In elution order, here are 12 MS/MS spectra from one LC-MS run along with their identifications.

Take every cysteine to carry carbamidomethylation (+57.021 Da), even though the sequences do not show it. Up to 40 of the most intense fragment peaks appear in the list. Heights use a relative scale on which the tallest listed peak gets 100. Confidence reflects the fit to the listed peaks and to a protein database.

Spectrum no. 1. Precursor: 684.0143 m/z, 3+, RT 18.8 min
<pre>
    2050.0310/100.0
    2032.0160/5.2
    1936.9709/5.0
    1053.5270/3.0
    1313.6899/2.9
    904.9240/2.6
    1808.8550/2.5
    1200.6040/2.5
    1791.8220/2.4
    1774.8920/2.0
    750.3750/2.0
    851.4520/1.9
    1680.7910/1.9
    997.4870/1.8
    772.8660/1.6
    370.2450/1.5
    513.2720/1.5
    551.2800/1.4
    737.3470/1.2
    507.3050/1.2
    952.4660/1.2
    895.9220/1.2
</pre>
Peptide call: IKQHSHNAHFLADQFEK - 99%
Modified residues: none | Chemical formula: C92H136N28O26 | Observed mass: 2049.021 Da
Assignments: 2050.0310 (p), 1936.9709 (y16), 1053.5270 (b9), 1313.6899 (b11), 904.9240 (y15++), 1808.8550 (y15), 1200.6040 (b10), 1791.8220 (y15-NH3), 1774.8920 (b15), 750.3750 (b13++), 1680.7910 (y14), 997.4870 (y8), 370.2450 (b3), 551.2800 (y4), 737.3470 (y6), 507.3050 (b4), 952.4660 (b16++), 895.9220 (y15-H2O++)

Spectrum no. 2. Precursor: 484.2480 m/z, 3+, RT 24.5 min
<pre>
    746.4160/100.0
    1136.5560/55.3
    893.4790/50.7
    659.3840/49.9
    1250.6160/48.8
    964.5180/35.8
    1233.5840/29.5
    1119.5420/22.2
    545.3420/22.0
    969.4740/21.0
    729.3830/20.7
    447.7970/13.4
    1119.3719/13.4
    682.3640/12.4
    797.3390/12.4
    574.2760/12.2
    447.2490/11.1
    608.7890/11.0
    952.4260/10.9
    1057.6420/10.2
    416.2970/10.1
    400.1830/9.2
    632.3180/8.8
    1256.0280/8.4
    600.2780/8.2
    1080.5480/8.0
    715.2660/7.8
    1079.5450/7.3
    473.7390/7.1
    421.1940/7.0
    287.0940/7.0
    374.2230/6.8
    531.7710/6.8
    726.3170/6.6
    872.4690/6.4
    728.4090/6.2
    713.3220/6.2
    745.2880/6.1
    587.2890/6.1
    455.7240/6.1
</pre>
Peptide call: SINGDAFSNEIKR - 99%
Modified residues: none | Chemical formula: C61H99N19O22 | Observed mass: 1449.722 Da
Assignments: 746.4160 (y6), 1136.5560 (y10), 893.4790 (y7), 659.3840 (y5), 1250.6160 (y11), 964.5180 (y8), 1233.5840 (y11-NH3), 1119.5420 (y10-NH3), 545.3420 (y4), 729.3830 (y6-NH3), 682.3640 (y12++), 447.2490 (y7++), 416.2970 (y3), 400.1830 (int. INGD), 1080.5480 (y9 M+1), 1079.5450 (y9), 531.7710 (y9-NH3++), 728.4090 (y6-H2O)

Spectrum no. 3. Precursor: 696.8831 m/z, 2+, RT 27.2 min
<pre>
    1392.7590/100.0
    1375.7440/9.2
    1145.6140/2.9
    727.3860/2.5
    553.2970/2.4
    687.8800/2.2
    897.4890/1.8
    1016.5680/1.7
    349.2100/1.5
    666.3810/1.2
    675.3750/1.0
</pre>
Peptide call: QRTNINLGFTTK - 90%
Modified residues: none | Chemical formula: C60H101N19O19 | Observed mass: 1391.752 Da
Assignments: 1392.7590 (p), 1145.6140 (b10), 727.3860 (b6), 553.2970 (y5), 687.8800 (p-H2O++), 897.4890 (b8), 349.2100 (y3), 666.3810 (y6)

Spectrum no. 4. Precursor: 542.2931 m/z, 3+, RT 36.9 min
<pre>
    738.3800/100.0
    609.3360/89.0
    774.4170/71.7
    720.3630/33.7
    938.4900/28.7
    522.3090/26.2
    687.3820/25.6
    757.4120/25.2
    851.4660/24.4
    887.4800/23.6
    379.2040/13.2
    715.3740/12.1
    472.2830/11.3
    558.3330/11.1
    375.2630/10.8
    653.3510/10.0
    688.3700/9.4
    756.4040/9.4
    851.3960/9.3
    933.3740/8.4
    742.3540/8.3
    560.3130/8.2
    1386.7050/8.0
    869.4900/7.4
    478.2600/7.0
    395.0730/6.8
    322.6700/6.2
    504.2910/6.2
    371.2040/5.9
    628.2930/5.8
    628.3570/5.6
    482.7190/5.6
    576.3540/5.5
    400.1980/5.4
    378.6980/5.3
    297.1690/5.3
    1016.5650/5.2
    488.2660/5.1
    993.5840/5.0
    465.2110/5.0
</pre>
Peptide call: KPVFSQSLESFTVR - 90%
Modified residues: none | Chemical formula: C74H117N19O22 | Observed mass: 1623.857 Da
Assignments: 738.3800 (y6), 609.3360 (y5), 774.4170 (b7), 720.3630 (y6-H2O), 938.4900 (y8), 522.3090 (y4), 687.3820 (b6), 851.4660 (y7), 379.2040 (b7-NH3++), 756.4040 (b7-H2O), 869.4900 (b8-H2O), 504.2910 (y4-H2O)

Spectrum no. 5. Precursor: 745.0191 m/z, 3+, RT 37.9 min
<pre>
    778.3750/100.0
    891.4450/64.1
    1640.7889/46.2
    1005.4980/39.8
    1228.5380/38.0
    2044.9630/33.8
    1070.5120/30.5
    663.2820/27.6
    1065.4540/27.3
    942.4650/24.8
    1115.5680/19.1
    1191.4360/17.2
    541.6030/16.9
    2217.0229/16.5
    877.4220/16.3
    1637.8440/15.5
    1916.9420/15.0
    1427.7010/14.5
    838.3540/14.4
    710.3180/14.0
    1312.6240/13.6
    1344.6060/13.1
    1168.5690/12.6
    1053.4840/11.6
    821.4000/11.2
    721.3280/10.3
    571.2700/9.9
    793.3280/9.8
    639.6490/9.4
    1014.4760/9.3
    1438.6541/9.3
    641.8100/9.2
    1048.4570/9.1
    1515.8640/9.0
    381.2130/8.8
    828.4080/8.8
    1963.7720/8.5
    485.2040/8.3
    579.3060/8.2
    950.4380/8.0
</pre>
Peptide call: STDEYKNINYNIGYTYFK - 90%
Modified residues: none | Chemical formula: C103H145N23O33 | Observed mass: 2232.035 Da
Assignments: 778.3750 (y6), 891.4450 (y7), 1005.4980 (y8), 1228.5380 (b10), 2044.9630 (y16), 663.2820 (b11-NH3++), 1637.8440 (y13), 838.3540 (b7), 1168.5690 (y9), 1014.4760 (y16-NH3++), 1438.6541 (b12-NH3), 641.8100 (y10++), 1048.4570 (b9-NH3), 485.2040 (int. GYTY)

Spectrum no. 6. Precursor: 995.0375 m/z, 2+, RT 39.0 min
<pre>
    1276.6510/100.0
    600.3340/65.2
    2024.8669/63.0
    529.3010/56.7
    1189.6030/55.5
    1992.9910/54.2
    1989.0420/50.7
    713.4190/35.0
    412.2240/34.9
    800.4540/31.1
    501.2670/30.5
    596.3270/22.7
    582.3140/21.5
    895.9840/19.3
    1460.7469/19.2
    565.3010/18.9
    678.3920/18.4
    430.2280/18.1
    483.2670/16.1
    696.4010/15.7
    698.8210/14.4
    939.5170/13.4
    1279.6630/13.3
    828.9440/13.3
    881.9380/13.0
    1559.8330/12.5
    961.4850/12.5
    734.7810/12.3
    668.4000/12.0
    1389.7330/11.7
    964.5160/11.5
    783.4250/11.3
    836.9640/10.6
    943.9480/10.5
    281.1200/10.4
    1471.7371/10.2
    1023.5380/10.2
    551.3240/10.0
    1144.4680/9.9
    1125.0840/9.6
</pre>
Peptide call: NTTLVAISPQSSDNSLTLK - 90%
Modified residues: none | Chemical formula: C84H145N23O32 | Observed mass: 1988.060 Da
Assignments: 1276.6510 (y12), 600.3340 (b6), 529.3010 (b5), 1189.6030 (y11), 713.4190 (b7), 412.2240 (b4-H2O), 800.4540 (b8), 582.3140 (b6-H2O), 1460.7469 (y14), 430.2280 (b4), 696.4010 (b7-NH3), 1559.8330 (y15), 1389.7330 (y13), 783.4250 (b8-NH3), 836.9640 (y16++)

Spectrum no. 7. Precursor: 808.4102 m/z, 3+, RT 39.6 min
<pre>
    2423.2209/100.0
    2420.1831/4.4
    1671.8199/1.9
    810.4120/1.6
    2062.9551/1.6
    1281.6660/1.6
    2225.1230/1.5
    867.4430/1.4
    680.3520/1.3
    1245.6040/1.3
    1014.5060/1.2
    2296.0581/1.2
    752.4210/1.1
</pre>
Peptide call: LSSTYKPNDKFQFDYDILTK - 90%
Modified residues: none | Chemical formula: C112H167N25O35 | Observed mass: 2422.209 Da
Assignments: 1671.8199 (b14), 2062.9551 (b17), 1281.6660 (b11), 867.4430 (y7), 680.3520 (b6), 1014.5060 (y8), 752.4210 (y6)

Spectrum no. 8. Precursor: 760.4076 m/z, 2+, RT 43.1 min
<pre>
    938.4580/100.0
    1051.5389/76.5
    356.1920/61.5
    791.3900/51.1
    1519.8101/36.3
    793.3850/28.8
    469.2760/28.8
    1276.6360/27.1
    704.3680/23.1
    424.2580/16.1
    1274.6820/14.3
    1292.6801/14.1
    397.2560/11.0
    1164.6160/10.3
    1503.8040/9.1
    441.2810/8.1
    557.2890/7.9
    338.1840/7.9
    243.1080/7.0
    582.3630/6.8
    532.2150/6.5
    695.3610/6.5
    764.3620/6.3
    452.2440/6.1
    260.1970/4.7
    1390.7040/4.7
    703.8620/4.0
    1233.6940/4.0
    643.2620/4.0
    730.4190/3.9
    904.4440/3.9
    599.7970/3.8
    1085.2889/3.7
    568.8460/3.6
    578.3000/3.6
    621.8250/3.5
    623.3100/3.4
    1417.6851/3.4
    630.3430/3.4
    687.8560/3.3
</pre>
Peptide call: LNQIIFSFCHLK - 99%
Modified residues: only the fixed ones | Chemical formula: C71H110N18O17S | Observed mass: 1518.801 Da
Assignments: 938.4580 (y7), 1051.5389 (y8), 356.1920 (b3), 791.3900 (y6), 1519.8101 (p), 469.2760 (b4), 704.3680 (y5), 1274.6820 (y10-H2O), 1292.6801 (y10), 397.2560 (y3), 1164.6160 (y9), 441.2810 (a4), 557.2890 (y4), 338.1840 (b3-H2O), 243.1080 (int. NQ), 582.3630 (b5), 695.3610 (y11-NH3++), 452.2440 (b4-NH3), 260.1970 (y2), 703.8620 (y11++)

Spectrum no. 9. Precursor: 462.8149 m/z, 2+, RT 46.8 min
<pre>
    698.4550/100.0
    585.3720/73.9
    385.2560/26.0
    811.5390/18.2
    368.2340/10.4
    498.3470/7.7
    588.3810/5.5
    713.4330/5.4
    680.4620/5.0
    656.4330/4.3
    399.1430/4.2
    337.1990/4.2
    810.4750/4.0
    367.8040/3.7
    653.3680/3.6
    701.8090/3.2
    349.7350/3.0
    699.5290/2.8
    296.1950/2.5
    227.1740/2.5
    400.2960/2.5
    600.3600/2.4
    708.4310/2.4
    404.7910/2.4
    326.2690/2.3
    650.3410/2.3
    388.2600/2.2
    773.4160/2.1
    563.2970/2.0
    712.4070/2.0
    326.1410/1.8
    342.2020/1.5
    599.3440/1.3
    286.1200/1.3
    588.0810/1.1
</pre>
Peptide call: LLISIPLR - 99%
Modified residues: none | Chemical formula: C44H81N11O10 | Observed mass: 923.615 Da
Assignments: 698.4550 (y6), 585.3720 (y5), 385.2560 (y3), 811.5390 (y7), 368.2340 (y3-NH3), 349.7350 (y6++), 227.1740 (b2)

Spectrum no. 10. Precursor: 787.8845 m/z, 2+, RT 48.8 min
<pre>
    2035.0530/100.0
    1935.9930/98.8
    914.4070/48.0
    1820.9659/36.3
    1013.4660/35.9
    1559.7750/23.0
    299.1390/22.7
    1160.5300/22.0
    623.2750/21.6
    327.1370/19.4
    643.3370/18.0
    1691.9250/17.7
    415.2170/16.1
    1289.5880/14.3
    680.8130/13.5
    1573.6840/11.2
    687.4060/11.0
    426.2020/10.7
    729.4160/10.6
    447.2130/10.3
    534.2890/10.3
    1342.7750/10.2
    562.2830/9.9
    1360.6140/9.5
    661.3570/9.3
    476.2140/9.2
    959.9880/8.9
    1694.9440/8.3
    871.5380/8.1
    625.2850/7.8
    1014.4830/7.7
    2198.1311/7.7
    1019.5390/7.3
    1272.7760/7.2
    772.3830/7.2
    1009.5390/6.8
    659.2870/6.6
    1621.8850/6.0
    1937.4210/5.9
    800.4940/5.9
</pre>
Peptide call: TLAEFVQYFGEDR - 99%
Modified residues: none | Chemical formula: C72H103N17O23 | Observed mass: 1573.754 Da
Assignments: 914.4070 (y7), 1013.4660 (y8), 1160.5300 (y9), 623.2750 (y5), 643.3370 (b6-H2O), 415.2170 (b4), 1289.5880 (y10), 680.8130 (y11++), 534.2890 (a5), 562.2830 (b5), 1360.6140 (y11), 661.3570 (b6), 476.2140 (y4), 772.3830 (b7-NH3)
Likely interfering peptide: YYVDEAYDAIFVRPVNALSR/3 at m/z 787.73, with 426.2020 (b3), 1691.9250 (y15), 1820.9659 (y16), 1935.9930 (y17), 2035.0530 (y18), 2198.1311 (y19)

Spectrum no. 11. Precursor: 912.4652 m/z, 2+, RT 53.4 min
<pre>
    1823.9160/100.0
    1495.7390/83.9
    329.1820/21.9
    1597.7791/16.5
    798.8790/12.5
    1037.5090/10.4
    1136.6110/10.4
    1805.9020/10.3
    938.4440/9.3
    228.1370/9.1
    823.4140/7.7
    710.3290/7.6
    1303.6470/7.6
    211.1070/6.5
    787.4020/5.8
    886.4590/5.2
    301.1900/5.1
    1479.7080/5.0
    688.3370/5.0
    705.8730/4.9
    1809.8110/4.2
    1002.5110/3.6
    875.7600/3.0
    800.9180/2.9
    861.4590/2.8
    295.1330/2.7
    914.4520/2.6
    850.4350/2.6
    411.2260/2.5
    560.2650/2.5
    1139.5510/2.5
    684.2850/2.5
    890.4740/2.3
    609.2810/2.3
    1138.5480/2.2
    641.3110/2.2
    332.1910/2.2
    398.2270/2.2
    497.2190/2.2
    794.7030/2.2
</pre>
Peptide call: NITPDFVVDITGFEEK - 99%
Modified residues: none | Chemical formula: C83H126N18O28 | Observed mass: 1822.916 Da
Assignments: 1495.7390 (y13), 329.1820 (b3), 798.8790 (y14++), 1037.5090 (y9), 938.4440 (y8), 228.1370 (b2), 823.4140 (y7), 710.3290 (y6), 211.1070 (b2-NH3), 787.4020 (b7), 886.4590 (b8), 301.1900 (a3), 688.3370 (b6), 609.2810 (y5)

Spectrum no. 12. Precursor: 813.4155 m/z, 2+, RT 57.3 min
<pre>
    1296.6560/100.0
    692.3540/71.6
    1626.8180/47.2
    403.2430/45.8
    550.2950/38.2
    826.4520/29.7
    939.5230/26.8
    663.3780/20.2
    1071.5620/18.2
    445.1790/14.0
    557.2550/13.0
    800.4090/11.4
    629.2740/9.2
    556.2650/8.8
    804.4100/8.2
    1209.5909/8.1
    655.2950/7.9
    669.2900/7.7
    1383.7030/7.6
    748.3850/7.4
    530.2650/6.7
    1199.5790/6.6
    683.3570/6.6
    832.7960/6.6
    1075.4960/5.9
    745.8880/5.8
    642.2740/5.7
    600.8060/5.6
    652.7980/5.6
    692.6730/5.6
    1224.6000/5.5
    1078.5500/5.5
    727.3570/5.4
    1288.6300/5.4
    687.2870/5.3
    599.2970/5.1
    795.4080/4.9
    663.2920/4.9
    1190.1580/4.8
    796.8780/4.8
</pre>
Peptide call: LESPEMLYLFLDR - 99%
Modified residues: none | Chemical formula: C75H116N16O22S | Observed mass: 1624.816 Da
Assignments: 1296.6560 (y10), 692.3540 (y11++), 550.2950 (y4), 826.4520 (y6), 939.5230 (y7), 663.3780 (y5), 556.2650 (b5), 804.4100 (p-H2O++), 669.2900 (b6-H2O), 1383.7030 (y11), 683.3570 (y11-H2O++)

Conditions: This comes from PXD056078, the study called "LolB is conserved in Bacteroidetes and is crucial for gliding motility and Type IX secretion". Derived from Flavobacterium johnsoniae. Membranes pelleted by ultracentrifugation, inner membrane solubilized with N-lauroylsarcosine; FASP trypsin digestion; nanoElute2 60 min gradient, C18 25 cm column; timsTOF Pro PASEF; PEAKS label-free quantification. The peptides result from digestion with trypsin. The mass spectrometer was timsTOF Pro.